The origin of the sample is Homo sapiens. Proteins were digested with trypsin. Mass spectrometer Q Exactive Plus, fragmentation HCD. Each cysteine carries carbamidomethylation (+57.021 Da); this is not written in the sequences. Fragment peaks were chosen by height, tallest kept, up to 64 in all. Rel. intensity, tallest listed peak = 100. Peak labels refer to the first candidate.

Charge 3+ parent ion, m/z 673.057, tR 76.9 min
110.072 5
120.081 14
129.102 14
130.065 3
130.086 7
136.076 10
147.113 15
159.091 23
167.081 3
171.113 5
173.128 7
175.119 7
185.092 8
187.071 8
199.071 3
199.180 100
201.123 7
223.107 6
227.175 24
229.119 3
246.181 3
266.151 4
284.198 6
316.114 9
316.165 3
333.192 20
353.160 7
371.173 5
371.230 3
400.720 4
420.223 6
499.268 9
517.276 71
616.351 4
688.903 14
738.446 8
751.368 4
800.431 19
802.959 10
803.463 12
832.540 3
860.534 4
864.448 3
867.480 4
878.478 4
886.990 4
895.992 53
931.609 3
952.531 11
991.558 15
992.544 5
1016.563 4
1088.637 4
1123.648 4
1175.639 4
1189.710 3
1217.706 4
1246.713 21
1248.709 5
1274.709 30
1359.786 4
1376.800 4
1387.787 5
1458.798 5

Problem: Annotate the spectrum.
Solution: y1-H2O+ = 129.10, y1-NH3+ = 130.09, y1+ = 147.11, immonium W = 159.09, PS-H2O internal = 167.08, LG internal = 171.11, PS internal = 185.09, GE internal = 187.07, a2+ = 199.18, EV-CO internal = 201.12, b2+ = 227.18, EV internal = 229.12, b3+ = 284.20, GEE internal = 316.11, y2-NH3+ = 316.17, y2+ = 333.19, PSW-H2O internal = 353.16, PSW internal = 371.17, y7++ = 400.72, y3+ = 420.22, y4-H2O+ = 499.27, y4+ = 517.28, y5+ = 616.35, y12++ = 688.90, y13++ = 738.45, y7+ = 800.43, y14++ = 802.96, y14++ isotope = 803.46, y15++ = 867.48, y16-H2O++ = 886.99, y16++ = 895.99, y17++ = 952.53, b9+ = 991.56, y10+ = 1123.65, y12-NH3+ = 1359.79, y12+ = 1376.80

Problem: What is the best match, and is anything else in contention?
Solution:
1) LLGEEVPRPILPSVPSWK: high, 99%

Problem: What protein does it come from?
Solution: NAD(+) hydrolase SARM1 (SARM1, Q6SZW1), residues 396 to 413.

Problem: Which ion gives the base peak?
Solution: The ion a2+ gives the peak at m/z 199.180; it corresponds to the first 2 residues (LL), charge 1+, minus CO.